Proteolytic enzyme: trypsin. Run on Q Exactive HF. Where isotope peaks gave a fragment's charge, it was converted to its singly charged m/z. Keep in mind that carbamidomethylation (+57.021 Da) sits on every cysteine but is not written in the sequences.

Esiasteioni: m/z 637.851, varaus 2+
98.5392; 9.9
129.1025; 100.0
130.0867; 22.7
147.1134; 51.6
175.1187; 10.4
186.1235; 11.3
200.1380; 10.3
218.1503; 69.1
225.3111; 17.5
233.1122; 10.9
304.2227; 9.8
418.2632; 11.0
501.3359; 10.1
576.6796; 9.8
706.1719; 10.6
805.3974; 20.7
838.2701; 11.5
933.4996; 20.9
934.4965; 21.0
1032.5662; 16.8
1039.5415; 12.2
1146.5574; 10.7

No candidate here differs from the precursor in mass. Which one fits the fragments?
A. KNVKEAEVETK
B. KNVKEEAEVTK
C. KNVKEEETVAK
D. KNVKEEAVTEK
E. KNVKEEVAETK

C

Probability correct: 99%
Peak identities:
129.1025 → y1-18
130.0867 → y1-17
147.1134 → y1
200.1380 → y2-18
218.1503 → y2
418.2632 → y4
805.3974 → y7
933.4996 → y8
934.4965 → y8 13C
1032.5662 → y9
1039.5415 → b9-18